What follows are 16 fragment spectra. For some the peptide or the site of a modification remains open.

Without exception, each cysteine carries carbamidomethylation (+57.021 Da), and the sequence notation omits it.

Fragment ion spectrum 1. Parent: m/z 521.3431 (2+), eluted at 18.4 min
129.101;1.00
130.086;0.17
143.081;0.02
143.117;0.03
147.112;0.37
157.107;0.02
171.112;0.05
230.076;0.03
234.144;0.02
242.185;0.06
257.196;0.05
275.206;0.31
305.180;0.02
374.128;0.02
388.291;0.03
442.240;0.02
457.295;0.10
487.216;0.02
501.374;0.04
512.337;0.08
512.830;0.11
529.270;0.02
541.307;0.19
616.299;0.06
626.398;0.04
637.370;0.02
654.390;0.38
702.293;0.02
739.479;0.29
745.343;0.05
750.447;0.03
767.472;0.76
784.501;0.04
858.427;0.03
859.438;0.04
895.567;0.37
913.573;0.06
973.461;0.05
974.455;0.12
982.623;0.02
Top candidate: RAIAELIKK, 0.40; else RAIAELLKK, 0.40; else something unlisted, 0.20
The I/L forms fit the peaks equally well.
Observed mass: 1040.672 Da
Marked peaks (first sequence):
129.10,y1-H2O
767.47,b7
654.39,b6
147.11,y1
895.57,b8
275.21,y2
739.48,a7
541.31,b5
130.09,y1-NH3
512.83,p-NH3++
512.34,p-H2O++
242.19,int. IK
257.20,y2-H2O
501.37,y4
626.40,a6
388.29,y3
750.45,b7-NH3
637.37,b6-NH3

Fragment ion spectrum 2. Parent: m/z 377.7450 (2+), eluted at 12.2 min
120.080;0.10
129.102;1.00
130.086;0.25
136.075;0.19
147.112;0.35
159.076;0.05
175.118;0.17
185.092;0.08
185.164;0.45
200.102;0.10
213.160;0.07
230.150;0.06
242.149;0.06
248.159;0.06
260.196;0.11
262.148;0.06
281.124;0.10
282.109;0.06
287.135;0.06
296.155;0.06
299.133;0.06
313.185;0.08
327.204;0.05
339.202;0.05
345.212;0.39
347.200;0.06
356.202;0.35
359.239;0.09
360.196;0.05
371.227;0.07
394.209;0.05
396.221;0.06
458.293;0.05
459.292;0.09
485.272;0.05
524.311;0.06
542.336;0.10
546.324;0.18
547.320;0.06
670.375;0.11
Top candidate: no peptide assigned
Observed mass: 753.475 Da

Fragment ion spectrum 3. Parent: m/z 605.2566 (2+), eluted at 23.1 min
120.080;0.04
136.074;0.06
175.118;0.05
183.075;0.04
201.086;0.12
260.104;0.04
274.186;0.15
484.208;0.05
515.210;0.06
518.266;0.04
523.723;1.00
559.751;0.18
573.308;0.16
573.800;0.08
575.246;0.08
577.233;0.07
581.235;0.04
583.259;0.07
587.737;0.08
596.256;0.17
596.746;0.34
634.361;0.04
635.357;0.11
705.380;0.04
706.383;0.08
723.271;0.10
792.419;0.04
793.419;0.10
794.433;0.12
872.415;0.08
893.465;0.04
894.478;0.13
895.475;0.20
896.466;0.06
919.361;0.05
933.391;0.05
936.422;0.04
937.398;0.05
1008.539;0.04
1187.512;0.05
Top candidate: unidentified
Observed mass: 1208.499 Da

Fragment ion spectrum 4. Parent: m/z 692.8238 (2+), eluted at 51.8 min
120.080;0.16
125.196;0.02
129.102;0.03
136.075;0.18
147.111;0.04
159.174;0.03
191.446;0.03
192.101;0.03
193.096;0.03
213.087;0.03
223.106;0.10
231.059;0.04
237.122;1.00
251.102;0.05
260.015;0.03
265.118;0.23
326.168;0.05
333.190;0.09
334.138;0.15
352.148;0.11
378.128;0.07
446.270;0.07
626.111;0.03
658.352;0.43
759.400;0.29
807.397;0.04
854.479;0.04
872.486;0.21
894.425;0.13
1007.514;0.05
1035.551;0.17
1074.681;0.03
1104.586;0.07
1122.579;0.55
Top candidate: DDFLSDQELFR, 0.80; else something unlisted, 0.20
Observed mass: 1383.633 Da
Marked peaks:
120.08,Imm-F
894.43,y7
378.13,b3
1007.51,y8
231.06,b2
807.40,y6

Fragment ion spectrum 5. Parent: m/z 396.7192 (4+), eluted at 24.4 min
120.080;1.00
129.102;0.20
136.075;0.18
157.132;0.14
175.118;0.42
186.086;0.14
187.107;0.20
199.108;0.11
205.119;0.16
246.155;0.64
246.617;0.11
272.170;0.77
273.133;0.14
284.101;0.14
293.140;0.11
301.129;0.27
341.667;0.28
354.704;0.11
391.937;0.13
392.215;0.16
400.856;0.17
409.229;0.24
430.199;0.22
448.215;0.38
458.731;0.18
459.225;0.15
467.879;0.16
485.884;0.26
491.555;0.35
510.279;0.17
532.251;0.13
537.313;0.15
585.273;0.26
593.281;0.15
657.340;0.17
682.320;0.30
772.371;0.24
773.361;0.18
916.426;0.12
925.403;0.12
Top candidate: no reliable match
Observed mass: 1582.848 Da

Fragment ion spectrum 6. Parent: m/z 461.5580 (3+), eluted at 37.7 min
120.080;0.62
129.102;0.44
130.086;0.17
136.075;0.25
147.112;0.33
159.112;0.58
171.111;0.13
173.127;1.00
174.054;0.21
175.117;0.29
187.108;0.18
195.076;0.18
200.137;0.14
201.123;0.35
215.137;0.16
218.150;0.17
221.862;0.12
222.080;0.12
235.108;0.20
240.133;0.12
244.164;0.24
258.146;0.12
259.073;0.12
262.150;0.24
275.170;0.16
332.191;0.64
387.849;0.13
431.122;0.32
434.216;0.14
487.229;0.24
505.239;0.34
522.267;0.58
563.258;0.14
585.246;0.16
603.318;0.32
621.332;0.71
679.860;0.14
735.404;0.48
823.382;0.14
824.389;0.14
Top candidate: unknown
Observed mass: 1381.652 Da

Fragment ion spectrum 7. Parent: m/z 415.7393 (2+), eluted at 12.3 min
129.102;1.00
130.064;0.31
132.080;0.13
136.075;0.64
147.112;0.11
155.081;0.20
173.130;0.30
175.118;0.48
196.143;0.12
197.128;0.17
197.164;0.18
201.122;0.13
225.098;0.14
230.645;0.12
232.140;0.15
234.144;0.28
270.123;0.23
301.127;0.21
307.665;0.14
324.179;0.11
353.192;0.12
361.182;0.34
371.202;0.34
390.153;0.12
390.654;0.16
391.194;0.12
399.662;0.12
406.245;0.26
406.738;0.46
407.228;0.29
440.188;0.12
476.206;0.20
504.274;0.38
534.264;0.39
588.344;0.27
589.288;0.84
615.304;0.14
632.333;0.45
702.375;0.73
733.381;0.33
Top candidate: KILADDR, 0.80; else something unlisted, 0.20
Observed mass: 829.464 Da
Marked peaks:
589.29,y5
702.38,y6
175.12,y1
406.74,p-H2O++
407.23,p-NH3++
476.21,y4

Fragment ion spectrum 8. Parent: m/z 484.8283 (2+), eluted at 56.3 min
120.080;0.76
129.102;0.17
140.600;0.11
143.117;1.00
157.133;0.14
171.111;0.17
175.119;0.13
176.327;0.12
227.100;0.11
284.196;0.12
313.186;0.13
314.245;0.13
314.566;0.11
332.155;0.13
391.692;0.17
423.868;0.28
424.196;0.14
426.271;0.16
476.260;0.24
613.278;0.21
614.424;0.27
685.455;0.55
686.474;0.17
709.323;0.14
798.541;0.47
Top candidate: GILALQLLK, 0.70; else something unlisted, 0.30
Observed mass: 967.642 Da
Marked peaks:
143.12,a2
685.46,y6
798.54,y7
614.42,y5
171.11,b2
129.10,y1-H2O
426.27,int. LALQ
313.19,int. ALQ
284.20,b3

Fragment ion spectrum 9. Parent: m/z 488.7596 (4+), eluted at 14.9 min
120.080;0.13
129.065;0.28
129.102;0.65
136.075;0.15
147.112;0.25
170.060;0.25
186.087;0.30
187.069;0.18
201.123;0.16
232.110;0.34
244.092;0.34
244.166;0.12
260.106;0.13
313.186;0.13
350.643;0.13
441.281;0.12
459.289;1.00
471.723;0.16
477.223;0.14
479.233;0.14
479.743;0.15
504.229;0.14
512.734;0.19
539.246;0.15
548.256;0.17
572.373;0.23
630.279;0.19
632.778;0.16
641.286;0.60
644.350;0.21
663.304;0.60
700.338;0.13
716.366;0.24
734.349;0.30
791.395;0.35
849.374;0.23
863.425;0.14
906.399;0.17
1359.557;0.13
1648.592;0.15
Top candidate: KVHENGEETAEGVIPSKK, 0.90
Modifications: none
Formula: C83H138N24O30
Protein's organism: Caenorhabditis elegans
Observed mass: 1951.009 Da
Order taken from the database: K1-T9, E11-G12, P15-K17
Marked peaks:
459.29,y4
129.10,y1-H2O
641.29,b12++
147.11,y1
572.37,y5
512.73,b9++
548.26,b10++
539.25,b10-H2O++
313.19,int. PSK
441.28,y4-H2O

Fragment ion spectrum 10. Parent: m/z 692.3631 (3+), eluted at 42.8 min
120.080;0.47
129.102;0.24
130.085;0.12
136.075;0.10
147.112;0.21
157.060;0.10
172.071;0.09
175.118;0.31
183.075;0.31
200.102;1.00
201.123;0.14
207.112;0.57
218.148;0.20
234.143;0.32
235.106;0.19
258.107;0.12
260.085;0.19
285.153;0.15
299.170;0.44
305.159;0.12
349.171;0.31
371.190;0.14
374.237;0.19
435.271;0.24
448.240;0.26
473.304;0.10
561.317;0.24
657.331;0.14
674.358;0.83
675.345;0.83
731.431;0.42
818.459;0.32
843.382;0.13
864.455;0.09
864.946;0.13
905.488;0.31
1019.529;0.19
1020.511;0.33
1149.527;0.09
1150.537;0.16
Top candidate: unassigned
Observed mass: 2074.067 Da

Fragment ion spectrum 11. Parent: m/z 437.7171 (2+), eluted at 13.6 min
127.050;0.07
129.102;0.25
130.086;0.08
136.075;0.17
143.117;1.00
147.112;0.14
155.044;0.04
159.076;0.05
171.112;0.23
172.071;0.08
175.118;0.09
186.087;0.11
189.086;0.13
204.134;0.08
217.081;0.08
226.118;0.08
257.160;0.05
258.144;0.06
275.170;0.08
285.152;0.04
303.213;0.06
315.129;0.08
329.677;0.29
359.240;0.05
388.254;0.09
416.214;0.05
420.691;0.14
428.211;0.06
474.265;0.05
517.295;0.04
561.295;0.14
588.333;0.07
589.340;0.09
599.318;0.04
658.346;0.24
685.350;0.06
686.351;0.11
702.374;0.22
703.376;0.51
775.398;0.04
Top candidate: SEPSDAIR, 0.85; else something unlisted, 0.15
Modifications: none
Formula: C35H59N11O15
Protein's organism: Caenorhabditis elegans
Observed mass: 873.420 Da
Order taken from the database: S1-E2, A6-I7
Marked peaks:
329.68,y6++
658.35,y6
561.30,y5
189.09,a2
175.12,y1
217.08,b2
474.27,y4
359.24,y3

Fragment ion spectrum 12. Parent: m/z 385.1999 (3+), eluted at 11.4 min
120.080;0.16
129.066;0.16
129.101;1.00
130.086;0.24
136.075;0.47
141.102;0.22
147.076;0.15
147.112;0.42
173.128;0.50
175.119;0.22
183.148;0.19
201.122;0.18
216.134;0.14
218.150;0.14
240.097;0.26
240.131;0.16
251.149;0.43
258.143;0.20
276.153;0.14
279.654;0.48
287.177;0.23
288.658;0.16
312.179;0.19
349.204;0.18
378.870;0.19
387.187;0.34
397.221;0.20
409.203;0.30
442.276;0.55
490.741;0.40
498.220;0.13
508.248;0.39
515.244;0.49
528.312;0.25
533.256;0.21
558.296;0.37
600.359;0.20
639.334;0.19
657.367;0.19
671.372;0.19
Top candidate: no reliable match
Observed mass: 1152.578 Da

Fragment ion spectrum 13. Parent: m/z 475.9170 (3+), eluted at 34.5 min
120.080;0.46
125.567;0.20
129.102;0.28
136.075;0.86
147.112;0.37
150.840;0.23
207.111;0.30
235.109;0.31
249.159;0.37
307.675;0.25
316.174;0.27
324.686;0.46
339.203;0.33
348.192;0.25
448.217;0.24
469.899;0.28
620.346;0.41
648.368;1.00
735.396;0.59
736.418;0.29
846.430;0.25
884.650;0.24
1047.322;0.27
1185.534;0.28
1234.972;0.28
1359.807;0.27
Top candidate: not identified
Observed mass: 1424.729 Da

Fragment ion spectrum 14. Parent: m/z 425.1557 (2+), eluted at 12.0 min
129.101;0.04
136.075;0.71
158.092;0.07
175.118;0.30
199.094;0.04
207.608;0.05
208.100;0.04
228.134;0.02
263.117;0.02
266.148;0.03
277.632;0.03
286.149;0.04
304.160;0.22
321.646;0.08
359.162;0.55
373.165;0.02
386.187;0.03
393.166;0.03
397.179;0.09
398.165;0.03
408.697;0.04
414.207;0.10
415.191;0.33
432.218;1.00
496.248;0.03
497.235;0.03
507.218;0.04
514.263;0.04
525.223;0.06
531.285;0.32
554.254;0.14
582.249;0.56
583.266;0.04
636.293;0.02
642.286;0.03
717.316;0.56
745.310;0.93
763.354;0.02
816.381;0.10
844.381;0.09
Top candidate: no reliable match
Observed mass: 848.297 Da

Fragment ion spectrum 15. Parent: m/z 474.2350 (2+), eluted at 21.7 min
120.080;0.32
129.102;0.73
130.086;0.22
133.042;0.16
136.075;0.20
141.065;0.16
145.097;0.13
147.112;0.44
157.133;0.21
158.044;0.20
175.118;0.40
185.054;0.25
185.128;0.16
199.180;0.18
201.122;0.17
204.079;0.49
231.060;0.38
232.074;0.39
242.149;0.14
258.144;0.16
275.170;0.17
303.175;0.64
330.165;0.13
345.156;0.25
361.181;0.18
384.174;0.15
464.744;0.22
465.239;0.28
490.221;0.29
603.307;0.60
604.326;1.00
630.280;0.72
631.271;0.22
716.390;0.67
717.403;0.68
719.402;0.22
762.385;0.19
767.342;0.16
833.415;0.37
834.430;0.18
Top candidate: CALLEGER, 0.85; else something unlisted, 0.15
Modifications: only the fixed ones
Formula: C38H66N12O14S
Protein's organism: Caenorhabditis elegans
Observed mass: 946.455 Da
Order taken from the database: C1-A2, G6-E7
Marked peaks:
716.39,y6
603.31,y5
204.08,a2
175.12,y1
232.07,b2
490.22,y4
345.16,b3
361.18,y3
133.04,a1

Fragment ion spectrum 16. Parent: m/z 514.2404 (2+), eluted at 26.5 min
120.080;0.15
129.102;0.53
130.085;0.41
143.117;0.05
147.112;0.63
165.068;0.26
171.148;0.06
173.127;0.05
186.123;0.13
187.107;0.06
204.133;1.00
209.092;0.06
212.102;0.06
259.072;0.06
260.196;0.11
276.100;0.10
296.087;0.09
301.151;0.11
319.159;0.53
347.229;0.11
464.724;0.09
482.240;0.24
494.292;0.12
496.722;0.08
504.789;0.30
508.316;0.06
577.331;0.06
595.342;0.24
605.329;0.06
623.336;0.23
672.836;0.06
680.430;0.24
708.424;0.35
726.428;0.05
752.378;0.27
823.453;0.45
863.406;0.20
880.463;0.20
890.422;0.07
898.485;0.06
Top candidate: M(ox)QEEFSLK, 0.99
Modifications: oxidation on M1
Formula: C44H70N10O16S
Protein's organism: Caenorhabditis elegans
Observed mass: 1026.466 Da
Order taken from the database: M1-Q2
Marked peaks:
147.11,y1
129.10,y1-H2O
130.09,y1-NH3
752.38,y6
482.24,p-CH4SO++
623.34,y5
863.41,y7-NH3
120.08,Imm-F
494.29,y4
347.23,y3
260.20,y2
276.10,b2
259.07,b2-NH3
605.33,y5-H2O
212.10,b2-CH4SO

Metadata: Source organism: Caenorhabditis elegans. Sample details: material: embryos; treatment: heat stress (26 °C); extract: GFP-Trap immunoprecipitation. Digestion protease: trypsin. Acquisition: HCD on Orbitrap Exploris 480.